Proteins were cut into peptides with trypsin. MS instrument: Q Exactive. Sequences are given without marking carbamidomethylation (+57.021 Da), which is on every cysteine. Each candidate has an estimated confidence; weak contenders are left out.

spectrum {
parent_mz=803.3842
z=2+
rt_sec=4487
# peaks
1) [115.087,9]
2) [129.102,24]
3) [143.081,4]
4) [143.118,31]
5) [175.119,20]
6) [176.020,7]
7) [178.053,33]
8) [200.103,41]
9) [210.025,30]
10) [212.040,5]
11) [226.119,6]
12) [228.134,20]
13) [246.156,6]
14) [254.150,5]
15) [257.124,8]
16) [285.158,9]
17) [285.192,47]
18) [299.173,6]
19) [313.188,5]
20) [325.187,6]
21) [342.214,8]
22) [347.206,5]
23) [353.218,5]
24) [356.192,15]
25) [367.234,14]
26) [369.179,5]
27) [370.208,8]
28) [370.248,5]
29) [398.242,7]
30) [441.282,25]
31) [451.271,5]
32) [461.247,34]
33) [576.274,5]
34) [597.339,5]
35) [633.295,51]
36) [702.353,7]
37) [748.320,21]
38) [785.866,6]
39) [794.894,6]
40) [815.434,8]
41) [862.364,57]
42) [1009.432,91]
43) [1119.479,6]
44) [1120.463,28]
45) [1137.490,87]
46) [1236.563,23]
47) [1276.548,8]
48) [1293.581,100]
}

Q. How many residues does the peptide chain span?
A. A total of 16 residues.

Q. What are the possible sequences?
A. AAGIGVQFNDGDNTAR
Reliability: confident, 99%

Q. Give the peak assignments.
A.
y12	1293.581
y9	1009.432
y10	1137.490
y8	862.364
y6	633.295
a4	285.192
b3	200.103
y4	461.247
y10-NH3	1120.463
y11	1236.563
y7	748.320
int VQ	228.134
y1	175.119
a2	115.087
b5	370.208
a5	342.214
y12-NH3	1276.548
int IGVQ	398.242
y2	246.156
int AGIG	299.173
y10-H2O	1119.479
y5	576.274
b7	597.339
y3	347.206
b4	313.188
b2	143.081

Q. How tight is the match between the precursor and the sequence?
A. The error is -0.3 ppm, given a calculated m/z of 803.3844.